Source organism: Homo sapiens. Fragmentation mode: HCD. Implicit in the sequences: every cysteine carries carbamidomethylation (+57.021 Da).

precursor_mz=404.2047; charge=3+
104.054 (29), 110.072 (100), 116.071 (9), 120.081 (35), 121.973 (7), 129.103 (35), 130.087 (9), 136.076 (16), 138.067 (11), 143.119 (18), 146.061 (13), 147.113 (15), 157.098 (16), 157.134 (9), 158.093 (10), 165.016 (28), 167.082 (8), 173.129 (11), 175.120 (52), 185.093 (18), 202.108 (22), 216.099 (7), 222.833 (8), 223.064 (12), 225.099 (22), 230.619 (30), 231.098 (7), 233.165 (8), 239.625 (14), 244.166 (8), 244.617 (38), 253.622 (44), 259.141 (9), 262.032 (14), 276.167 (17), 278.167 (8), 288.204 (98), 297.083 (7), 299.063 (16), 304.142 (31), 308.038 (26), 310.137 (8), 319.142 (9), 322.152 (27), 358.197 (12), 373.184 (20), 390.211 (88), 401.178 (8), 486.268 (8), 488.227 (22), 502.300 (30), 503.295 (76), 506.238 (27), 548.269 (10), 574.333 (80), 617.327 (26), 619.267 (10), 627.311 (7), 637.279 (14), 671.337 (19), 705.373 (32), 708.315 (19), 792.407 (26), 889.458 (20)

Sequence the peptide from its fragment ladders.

The precursor is at m/z 404.2047, its charge is 3+, and its neutral mass is 1209.592 Da.

y ladder (C-terminus first), start = water + proton (19.018):
y1 175.120: +156.102 = R
y2 276.167: +101.047 = T
y3 390.211: +114.044 = N
y4 503.295: +113.084 = L/I
y5 574.333: +71.038 = A
y6 705.373: +131.040 = M
y7 792.407: +87.034 = S
y8 889.458: +97.051 = P
The whole peptide (MH+) lies 321.14 above the last y ion, matching an unresolved gap

b series, read from the N-terminus, starting from a proton (1.007):
b2 185.093: +184.086 = tentatively P + S, order unknown
b3 322.152: +137.059 = H
b5 506.238: +184.086 = tentatively P + S, order unknown
b6 637.279: +131.041 = M
b7 708.315: +71.036 = A

That gives [184.086 Da]HPSMALNTR; these steps do not settle the rest. Leu and Ile weigh the same, so both are written L.

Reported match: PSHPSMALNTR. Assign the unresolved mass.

184.086 Da is PS, whose residues add up to 184.085.
The peptide's calculated mass is 1209.592 Da.

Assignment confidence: near certain, 99%
Matched peaks:
104.054 → imm M
110.072 → imm H
157.098 → a2
158.093 → y1-NH3
167.082 → b2-H2O
175.120 → y1
185.093 → b2
216.099 → int(NT)
225.099 → int(SH)
244.617 → b5-H2O++
253.622 → b5++
259.141 → y2-NH3
276.167 → y2
304.142 → b3-H2O
310.137 → b6-H2O++
319.142 → b6++
322.152 → b3
373.184 → y3-NH3
390.211 → y3
486.268 → y4-NH3
488.227 → b5-H2O
503.295 → y4
506.238 → b5
548.269 → y10-H2O++
574.333 → y5
619.267 → b6-H2O
637.279 → b6
705.373 → y6
708.315 → b7
792.407 → y7
889.458 → y8